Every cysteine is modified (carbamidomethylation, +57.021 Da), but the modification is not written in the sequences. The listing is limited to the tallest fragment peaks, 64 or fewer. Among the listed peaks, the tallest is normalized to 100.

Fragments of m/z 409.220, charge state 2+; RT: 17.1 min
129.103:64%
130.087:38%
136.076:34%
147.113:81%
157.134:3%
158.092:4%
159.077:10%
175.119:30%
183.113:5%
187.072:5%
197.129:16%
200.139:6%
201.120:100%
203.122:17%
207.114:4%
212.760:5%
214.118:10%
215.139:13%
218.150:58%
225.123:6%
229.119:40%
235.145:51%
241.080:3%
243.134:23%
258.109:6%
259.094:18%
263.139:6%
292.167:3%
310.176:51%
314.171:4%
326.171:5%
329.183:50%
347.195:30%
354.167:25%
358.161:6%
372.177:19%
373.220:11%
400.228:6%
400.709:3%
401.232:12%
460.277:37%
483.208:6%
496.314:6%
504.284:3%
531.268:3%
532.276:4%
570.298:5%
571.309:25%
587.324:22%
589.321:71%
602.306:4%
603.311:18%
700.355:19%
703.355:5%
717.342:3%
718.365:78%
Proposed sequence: VEEIEAK - very high
Calculated mass: 816.4229 Da | Bond coverage: 6 of 6 | Source protein: Dihydrolipoyl dehydrogenase (lpdA-2, Q57AY0) | Location: 130-136 | Precursor neutral mass: 816.425 Da | Residues whose order the peaks leave open: none
Ion assignments: {"147.113": "y1", "218.150": "y2", "347.195": "y3", "460.277": "y4", "589.321": "y5", "718.365": "y6", "229.119": "b2", "358.161": "b3", "129.103": "y1-18", "130.087": "y1-17", "200.139": "y2-18", "329.183": "y3-18", "571.309": "y5-18", "700.355": "y6-18", "400.709": "precursor-17^2+", "215.139": "int. EI-28", "225.123": "int. EI-18", "241.080": "int. EE-18", "243.134": "int. EI", "259.094": "int. EE", "314.171": "int. IEA", "354.167": "int. EEI-18", "372.177": "int. EEI"}

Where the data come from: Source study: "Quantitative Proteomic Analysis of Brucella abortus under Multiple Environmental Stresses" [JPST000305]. In terms of species, the sample is from Brucella abortus. Experimental condition: strain: 104-M; material: cells. The protein sample was treated with trypsin for digestion. The experiment used Q Exactive as its mass spectrometer.